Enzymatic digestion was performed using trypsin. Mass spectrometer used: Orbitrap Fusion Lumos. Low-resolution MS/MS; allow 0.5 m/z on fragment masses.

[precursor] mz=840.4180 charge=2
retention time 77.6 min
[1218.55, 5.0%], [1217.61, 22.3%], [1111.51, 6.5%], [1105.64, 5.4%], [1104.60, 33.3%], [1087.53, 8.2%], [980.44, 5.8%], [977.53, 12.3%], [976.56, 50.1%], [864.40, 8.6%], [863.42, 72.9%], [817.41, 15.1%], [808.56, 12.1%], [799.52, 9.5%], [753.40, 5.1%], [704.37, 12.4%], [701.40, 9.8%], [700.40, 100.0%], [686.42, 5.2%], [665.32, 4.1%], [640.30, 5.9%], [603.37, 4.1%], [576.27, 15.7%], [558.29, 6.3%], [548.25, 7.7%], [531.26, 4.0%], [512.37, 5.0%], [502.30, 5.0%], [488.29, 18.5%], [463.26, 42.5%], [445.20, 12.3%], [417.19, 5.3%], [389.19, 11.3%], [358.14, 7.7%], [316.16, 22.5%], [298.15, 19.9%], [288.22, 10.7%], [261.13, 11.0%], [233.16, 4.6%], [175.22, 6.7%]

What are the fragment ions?
  175.22 y1
  288.22 y2 or a3
  298.15 b3-H2O
  316.16 b3
  417.19 y3
  445.20 b4-H2O
  463.26 b4
  488.29 y4
  548.25 a5
  558.29 b5-H2O
  576.27 b5
  603.37 y5
  686.42 b6-H2O
  700.40 y6
  701.40 y6 M+1
  704.37 b6
  799.52 b7-H2O
  817.41 b7
  863.42 y7
  864.40 y7 M+1
  976.56 y8
  977.53 y8 M+1
  980.44 b8
  1087.53 y9-NH3
  1104.60 y9
  1105.64 y9 M+1
  1217.61 y10
  1218.55 y10 M+1

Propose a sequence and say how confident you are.
DSLM(ox)LQLYPDAELR (prob. 99%)

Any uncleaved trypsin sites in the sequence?
No, none.

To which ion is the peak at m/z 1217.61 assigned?
The peak at m/z 1217.61 is the ion y10, which here means the last 10 residues (LQLYPDAELR), charge 1+.

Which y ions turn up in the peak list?
y1, y3, y4, y5, y6, y7, y8, y9 and y10.

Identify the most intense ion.
The identity of the m/z 700.40 peak is y6: the last 6 residues (PDAELR), charge 1+.